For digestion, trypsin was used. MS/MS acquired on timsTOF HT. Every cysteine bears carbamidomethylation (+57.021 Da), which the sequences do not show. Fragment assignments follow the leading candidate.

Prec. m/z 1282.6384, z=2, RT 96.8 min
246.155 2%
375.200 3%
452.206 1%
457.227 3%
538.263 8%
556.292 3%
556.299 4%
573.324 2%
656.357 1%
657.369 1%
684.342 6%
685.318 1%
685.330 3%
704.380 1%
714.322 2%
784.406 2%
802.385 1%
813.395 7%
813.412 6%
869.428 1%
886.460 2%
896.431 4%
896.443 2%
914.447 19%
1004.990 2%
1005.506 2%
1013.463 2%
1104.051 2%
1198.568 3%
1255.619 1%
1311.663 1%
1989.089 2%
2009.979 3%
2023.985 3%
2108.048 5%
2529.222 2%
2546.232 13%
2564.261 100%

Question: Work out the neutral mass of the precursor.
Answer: 2563.262 Da, from (m/z − 1.00728) × 2.

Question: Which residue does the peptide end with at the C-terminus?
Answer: R, that is, arginine.

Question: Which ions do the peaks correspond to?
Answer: 246.155 (y2), 375.200 (y3), 457.227 (b4), 538.263 (y4), 556.299 (b5), 684.342 (y11++), 685.330 (y5), 784.406 (y6), 813.395 (b7), 896.431 (b8-H2O), 914.447 (b8), 1004.990 (y16++), 1013.463 (y8), 1104.051 (y18++), 2009.979 (b17-NH3), 2108.048 (y17), 2564.261 (parent)

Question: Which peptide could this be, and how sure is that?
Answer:
1. VEEVVQETPWLQIDNVFYEAR (very strong)